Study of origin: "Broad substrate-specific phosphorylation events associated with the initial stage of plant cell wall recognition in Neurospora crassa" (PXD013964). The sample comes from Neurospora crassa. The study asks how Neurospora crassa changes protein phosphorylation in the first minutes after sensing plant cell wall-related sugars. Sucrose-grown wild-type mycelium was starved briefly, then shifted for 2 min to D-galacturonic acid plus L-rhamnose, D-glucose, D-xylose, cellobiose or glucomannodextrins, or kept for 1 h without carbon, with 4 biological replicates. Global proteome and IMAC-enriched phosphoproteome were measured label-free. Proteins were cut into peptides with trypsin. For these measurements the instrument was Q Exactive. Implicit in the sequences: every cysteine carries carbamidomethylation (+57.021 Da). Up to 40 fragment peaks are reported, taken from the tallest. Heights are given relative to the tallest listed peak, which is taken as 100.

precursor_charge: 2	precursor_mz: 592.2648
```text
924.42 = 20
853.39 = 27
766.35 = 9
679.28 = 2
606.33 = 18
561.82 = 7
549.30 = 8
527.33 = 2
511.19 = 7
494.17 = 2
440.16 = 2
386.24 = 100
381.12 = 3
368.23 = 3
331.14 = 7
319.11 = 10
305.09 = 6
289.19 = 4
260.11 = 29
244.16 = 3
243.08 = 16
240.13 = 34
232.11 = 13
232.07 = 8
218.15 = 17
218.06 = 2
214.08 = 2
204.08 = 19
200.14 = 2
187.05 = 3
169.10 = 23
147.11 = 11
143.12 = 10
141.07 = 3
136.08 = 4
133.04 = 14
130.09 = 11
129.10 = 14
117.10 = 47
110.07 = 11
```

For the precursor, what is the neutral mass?
Mass (neutral) 1182.515 Da, computed as (m/z − 1.00728) × 2.

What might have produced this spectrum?
VCASCGYPAAK 99%

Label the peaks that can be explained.
y4 386.24
int PAA 240.13
b2 260.11
y8 853.39
int PA 169.10
y9 924.42
int CA-CO 204.08
y6 606.33
y2 218.15
y1-H2O 129.10
imm(C(cam)) 133.04
a2 232.11
y1-NH3 130.09
y1 147.11
int CAS 319.11
y7 766.35
y5 549.30
int CA 232.07
b3 331.14
int SCG 305.09
y3 289.19
imm(Y) 136.08
y4-H2O 368.23
int CGY 381.12
y2-H2O 200.14
int CG 218.06

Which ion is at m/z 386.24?
At m/z 386.24 the ion is y4, which denotes the last 4 residues (PAAK), charge 1+.

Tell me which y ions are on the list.
y1, y2, y3, y4, y5, y6, y7, y8 and y9.